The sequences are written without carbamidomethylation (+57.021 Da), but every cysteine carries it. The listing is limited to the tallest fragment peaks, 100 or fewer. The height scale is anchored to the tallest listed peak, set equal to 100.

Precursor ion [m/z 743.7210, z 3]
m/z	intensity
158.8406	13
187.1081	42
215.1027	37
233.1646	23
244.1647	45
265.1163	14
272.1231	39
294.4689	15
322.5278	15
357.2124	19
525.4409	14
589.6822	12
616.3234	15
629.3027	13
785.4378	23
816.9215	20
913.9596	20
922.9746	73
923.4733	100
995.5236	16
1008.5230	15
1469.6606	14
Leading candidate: DVGIPDSDIIRWDIEETKK
Reliability: tentative, 60%
Other possibilities: none found
Matched peaks:
187.11 → a2
215.10 → b2
272.12 → b3
616.32 → y5-H2O
816.92 → y13(2+)
913.96 → y15-H2O(2+)
922.97 → y15(2+)
923.47 → y15(2+) iso1

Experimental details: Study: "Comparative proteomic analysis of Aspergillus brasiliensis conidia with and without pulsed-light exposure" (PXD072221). The sample was sourced from Aspergillus brasiliensis CBS 101740. The sample: strain: CBS 101740; material: conidia; treatment: untreated control; dose: 0 J/cm2. The protein sample was treated with trypsin for digestion. Run on Q Exactive HF.